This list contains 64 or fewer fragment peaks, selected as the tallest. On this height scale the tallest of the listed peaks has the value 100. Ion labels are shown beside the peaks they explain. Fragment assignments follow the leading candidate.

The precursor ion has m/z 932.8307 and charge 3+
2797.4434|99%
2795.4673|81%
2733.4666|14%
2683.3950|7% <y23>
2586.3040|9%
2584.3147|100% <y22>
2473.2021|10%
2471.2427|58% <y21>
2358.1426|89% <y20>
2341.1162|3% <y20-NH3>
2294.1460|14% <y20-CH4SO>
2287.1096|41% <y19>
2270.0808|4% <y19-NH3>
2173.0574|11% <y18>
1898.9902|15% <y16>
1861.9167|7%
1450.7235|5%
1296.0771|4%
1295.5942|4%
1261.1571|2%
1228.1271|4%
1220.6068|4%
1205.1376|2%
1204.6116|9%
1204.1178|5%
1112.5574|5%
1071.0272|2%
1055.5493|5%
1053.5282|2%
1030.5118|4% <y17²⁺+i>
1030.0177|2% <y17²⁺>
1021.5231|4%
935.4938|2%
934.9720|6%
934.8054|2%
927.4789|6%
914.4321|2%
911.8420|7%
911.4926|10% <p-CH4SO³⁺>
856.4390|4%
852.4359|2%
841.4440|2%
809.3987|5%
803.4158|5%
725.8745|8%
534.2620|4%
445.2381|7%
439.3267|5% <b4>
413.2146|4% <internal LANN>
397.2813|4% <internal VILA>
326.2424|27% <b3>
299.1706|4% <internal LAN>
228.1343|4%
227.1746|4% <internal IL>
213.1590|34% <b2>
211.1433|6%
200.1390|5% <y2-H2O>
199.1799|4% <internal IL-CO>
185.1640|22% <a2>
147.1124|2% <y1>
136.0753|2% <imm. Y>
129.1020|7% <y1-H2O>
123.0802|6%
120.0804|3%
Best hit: LVILANNC(+57.02)PALRKSEIEYYAM(+15.99)LAK
Confidence in the match: high
Share of listed intensity explained: 57%
Bond coverage: 9 of 23
Precursor neutral mass: 2795.470 Da
Order taken from the database: P9-A23

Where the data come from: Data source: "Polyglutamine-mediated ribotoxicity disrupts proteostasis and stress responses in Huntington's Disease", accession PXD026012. The study's record names Homo sapiens and Mus musculus. Recorded for this sample: method: HCD, Orbitrap MS/MS peak list (MaxQuant). Digestion of the proteins employed trypsin. Where isotope peaks gave a fragment's charge, it was converted to its singly charged m/z.